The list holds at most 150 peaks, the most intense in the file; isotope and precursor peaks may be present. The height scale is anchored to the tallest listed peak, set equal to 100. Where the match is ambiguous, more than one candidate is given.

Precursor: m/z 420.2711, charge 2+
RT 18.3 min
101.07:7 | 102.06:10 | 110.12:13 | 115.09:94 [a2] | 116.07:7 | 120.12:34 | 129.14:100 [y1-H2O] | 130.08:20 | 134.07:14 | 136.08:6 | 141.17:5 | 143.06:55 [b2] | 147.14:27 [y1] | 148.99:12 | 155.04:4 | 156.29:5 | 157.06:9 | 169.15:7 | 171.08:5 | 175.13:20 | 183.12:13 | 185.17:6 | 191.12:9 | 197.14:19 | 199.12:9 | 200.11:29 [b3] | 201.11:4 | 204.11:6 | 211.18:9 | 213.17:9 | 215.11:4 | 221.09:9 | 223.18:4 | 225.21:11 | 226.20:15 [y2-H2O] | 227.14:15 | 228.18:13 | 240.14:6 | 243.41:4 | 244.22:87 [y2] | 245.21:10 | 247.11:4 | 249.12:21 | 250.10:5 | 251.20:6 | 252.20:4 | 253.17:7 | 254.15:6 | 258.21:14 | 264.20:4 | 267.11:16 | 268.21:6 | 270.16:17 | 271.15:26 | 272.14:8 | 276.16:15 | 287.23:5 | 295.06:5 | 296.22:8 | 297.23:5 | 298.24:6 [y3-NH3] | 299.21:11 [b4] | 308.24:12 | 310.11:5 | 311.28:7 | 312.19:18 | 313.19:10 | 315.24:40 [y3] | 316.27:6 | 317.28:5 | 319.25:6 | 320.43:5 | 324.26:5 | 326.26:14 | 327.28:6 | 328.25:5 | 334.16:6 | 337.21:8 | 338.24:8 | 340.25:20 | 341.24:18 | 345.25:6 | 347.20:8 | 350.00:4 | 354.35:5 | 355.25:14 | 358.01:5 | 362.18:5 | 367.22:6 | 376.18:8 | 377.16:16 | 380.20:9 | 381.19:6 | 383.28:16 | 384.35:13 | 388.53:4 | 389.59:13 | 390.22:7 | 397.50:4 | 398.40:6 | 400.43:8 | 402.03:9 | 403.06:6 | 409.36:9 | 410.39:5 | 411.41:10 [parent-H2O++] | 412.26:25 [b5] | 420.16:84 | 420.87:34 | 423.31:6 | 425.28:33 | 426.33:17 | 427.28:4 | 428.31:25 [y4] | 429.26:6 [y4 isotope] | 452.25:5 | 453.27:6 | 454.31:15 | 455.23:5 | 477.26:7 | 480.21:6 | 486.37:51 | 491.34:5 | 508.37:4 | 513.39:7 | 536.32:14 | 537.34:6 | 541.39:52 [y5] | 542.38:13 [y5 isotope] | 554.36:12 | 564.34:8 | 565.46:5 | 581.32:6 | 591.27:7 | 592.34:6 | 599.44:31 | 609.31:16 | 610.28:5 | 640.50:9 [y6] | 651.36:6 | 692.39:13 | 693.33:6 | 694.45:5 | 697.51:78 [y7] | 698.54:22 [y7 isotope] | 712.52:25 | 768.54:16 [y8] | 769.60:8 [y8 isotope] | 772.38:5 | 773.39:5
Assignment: AAGVLLAPK
Posterior probability: 99%
Modified residues: none; Molecular formula: C39H70N10O10; Error: +0.0 ppm; Explained intensity: 35%; Bond coverage: 8 of 8; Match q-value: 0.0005; Taxon: Ruminiclostridium cellulolyticum; Measured neutral mass: 838.528 Da; Residues the ladder does not order: none

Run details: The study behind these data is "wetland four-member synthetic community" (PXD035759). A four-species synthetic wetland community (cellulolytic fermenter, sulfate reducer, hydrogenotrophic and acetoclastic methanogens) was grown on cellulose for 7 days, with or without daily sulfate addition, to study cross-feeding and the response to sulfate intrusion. Recorded for this sample: organism: Ruminiclostridium cellulolyticum + Desulfovibrio vulgaris + Methanospirillum hungatei + Methanosaeta concilii; strain: H10 + Hildenborough + JF-1 + GP6; material: cells (quad-culture cell pellet); medium: modified VM medium with 10 g/L cellulose. The enzyme used for digestion was trypsin. Instrument: LTQ Orbitrap Elite, HCD. Fragment masses are of low resolution, good to about 0.5 m/z.